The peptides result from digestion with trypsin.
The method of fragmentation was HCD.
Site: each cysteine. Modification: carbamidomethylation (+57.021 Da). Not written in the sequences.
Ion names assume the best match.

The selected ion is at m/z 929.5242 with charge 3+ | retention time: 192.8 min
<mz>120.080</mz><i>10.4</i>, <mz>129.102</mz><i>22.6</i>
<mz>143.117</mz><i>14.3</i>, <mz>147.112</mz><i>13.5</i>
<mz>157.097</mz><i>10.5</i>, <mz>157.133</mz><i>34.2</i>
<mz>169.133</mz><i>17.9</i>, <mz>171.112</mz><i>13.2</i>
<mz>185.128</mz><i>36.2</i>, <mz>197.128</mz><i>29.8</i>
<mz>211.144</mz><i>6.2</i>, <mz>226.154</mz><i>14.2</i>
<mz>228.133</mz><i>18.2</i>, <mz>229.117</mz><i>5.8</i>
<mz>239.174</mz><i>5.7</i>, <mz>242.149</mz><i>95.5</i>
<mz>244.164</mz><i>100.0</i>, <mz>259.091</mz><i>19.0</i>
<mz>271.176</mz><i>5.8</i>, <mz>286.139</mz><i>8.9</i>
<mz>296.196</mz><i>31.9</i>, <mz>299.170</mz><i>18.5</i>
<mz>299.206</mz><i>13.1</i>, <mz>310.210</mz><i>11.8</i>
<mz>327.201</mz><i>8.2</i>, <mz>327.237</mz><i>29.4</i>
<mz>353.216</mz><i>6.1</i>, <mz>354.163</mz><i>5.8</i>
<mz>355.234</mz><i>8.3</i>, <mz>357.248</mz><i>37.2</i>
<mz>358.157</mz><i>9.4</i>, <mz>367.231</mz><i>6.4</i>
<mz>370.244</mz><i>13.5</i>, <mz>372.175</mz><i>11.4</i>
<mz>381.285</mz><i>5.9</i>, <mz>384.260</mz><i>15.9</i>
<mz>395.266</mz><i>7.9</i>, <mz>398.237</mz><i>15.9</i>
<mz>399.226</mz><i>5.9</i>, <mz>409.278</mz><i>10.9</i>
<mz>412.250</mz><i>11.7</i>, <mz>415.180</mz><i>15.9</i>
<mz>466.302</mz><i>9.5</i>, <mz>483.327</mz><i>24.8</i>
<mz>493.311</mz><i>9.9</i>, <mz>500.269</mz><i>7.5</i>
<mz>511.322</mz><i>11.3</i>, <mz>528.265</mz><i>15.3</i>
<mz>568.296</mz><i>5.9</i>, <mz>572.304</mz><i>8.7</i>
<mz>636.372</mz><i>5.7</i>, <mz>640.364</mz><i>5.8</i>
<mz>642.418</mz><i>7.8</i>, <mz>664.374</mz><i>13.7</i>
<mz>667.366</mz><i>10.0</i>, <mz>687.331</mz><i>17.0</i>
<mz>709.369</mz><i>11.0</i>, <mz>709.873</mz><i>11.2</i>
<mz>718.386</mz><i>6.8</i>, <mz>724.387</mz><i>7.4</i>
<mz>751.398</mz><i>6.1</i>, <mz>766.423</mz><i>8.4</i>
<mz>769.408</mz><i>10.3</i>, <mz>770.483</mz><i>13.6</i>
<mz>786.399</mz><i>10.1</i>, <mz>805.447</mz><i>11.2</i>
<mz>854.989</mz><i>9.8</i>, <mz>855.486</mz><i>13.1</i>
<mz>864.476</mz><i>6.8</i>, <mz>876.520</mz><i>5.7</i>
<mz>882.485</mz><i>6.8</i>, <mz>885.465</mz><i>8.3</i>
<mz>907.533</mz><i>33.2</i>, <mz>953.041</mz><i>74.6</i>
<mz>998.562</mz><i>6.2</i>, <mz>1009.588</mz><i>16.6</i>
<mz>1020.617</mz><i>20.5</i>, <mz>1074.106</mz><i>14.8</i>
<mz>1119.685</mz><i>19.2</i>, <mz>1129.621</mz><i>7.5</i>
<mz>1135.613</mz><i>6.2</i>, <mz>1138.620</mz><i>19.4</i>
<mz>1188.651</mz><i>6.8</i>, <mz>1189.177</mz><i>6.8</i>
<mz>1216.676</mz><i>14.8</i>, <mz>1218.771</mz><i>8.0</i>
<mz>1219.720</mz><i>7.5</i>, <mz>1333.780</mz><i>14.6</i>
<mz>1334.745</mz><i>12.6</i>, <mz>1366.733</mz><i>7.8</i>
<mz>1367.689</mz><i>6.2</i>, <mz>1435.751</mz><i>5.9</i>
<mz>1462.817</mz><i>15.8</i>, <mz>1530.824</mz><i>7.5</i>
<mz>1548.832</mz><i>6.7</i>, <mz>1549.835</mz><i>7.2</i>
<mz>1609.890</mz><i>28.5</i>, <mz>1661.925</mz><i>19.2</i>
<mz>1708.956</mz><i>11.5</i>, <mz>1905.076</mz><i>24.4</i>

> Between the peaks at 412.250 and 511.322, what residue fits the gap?
They sit 99.072 apart, and that matches valine (V) (residue mass 99.068).

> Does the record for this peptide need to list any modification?
Yes, it has deamidation on Q8.

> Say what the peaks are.
y1+ +K 147.11 | y2+ +P 244.16 | y3+ +L 357.25 | y6+ +ATI 642.42 | y8+ +HQ 907.53 | y9+ +L 1020.62 | y10+ +V 1119.69 | y12+ +DV 1333.78 | y13+ +E 1462.82 | y14+ +F 1609.89 | y14++ 805.45 | y15+ +V 1708.96 | y15++ 854.99 | y17+ +PV 1905.08 | y17++ 953.04 | y18++ +L 1009.59 | y19++ +Q[Deamidated] 1074.11 | y20++ +E 1138.62 | y22++ +GV 1216.68 | b2+ +AL 185.13 | b3+ +G 242.15 | b4+ +L 355.23 | b5+ +G 412.25 | b6+ +V 511.32 | b7+ +E 640.36 | b8+ +Q[Deamidated] 769.41 | b9+ +L 882.49 | y1-H2O+ 129.10 | y2-H2O+ 226.15 | y20-H2O++ 1129.62 | b6-H2O+ 493.31 | b8-H2O+ 751.40 | b9-H2O+ 864.48 | a2+ 157.13 | a4+ 327.24 | a5+ 384.26 | a6+ 483.33 | internal LG-CO 143.12 | internal GV 157.10 | internal PV-CO 169.13 | internal LG 171.11 | internal PV 197.13 | internal LP 211.14 | internal GLG 228.13 | internal VE 229.12 | internal EQ[Deamidated] 259.09 | internal GVE 286.14 | internal PVV 296.20 | internal LPV 310.21 | internal GLGV 327.20 | internal EQ[Deamidated]L-H2O 354.16 | internal VEQ[Deamidated] 358.16 | internal EQ[Deamidated]L 372.18 | internal LPVV 409.28 | internal GVEQ[Deamidated] 415.18 | internal PVVFE 572.30 | internal PVVFED 687.33 | immonium F 120.08 | y15++ iso1 855.49

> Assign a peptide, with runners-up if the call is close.
* ALGLGVEQ[Deamidated]LPVVFEDVVLHQATILPK (99%)